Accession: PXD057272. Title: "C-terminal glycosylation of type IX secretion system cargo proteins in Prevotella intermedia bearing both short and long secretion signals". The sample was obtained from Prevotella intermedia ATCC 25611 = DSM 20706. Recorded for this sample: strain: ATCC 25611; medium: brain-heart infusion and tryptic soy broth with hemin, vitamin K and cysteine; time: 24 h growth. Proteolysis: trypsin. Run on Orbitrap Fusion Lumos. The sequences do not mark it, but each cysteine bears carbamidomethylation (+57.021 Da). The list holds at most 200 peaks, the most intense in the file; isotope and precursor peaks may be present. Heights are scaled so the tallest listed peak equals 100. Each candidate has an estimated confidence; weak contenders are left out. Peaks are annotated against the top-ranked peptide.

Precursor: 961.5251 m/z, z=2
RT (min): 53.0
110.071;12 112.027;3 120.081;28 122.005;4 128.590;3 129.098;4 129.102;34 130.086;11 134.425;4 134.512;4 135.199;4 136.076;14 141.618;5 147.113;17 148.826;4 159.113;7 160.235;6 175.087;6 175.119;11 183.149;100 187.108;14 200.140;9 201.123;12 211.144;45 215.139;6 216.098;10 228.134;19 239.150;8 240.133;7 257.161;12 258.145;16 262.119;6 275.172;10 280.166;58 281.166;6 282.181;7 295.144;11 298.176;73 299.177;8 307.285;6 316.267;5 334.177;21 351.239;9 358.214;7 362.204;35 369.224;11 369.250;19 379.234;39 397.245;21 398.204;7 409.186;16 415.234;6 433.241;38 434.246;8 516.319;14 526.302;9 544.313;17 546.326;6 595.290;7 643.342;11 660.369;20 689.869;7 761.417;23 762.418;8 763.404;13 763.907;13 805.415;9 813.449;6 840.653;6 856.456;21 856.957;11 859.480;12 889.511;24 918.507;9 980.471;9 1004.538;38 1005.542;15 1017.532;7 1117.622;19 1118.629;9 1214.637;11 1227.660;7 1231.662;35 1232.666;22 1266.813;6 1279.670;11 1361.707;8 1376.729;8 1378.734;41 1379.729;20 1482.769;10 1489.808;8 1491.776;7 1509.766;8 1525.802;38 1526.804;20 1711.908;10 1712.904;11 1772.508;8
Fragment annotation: 147.113 y1, 275.172 y2, 362.204 y3, 433.241 y4, 546.326 y5, 660.369 y6, 761.417 y7, 889.511 y8, 1004.538 y9, 1117.622 y10, 1231.662 y11, 1378.734 y12, 689.869 y12 2+, 1525.802 y13, 763.404 y13 2+, 1711.908 y15, 856.456 y15 2+, 211.144 b2, 298.176 b3, 397.245 b4, 544.313 b5, 918.507 b8, 1376.729 b12, 1489.808 b13, 129.102 y1-H2O, 130.086 y1-NH3, 257.161 y2-H2O, 258.145 y2-NH3, 415.234 y4-H2O, 643.342 y6-NH3, 1214.637 y11-NH3, 1361.707 y12-NH3, 280.166 b3-H2O, 379.234 b4-H2O, 526.302 b5-H2O, 183.149 a2, 369.250 a4, 516.319 a5, 159.113 int(SV-CO), 187.108 int(SV), 200.140 int(NI-CO), 201.123 int(IS), 216.098 int(TN), 228.134 int(NI), 262.119 int(FN), 295.144 int(FF), 334.177 int(SVF), 409.186 int(FFN), 120.081 imm(F), 281.166 b3-H2O iso1, 299.177 b3 iso1, 434.246 y4 iso1, 762.418 y7 iso1, 763.907 y13 2+ iso1, 856.957 y15 2+ iso1, 1005.542 y9 iso1, 1118.629 y10 iso1, 1232.666 y11 iso1, 1379.729 y12 iso1, 1526.804 y13 iso1, 1712.904 y15 iso1
Best candidate: PISVFFNIDKTNIASQK
Probability correct: 0.99
Modified residues: none; Monoisotopic mass: 1921.0309 Da; Intensity explained: 82%; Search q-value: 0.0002; Observed mass: 1921.036 Da; Specificity: one end was not made by the enzyme; Order not shown by the fragments: P1-I2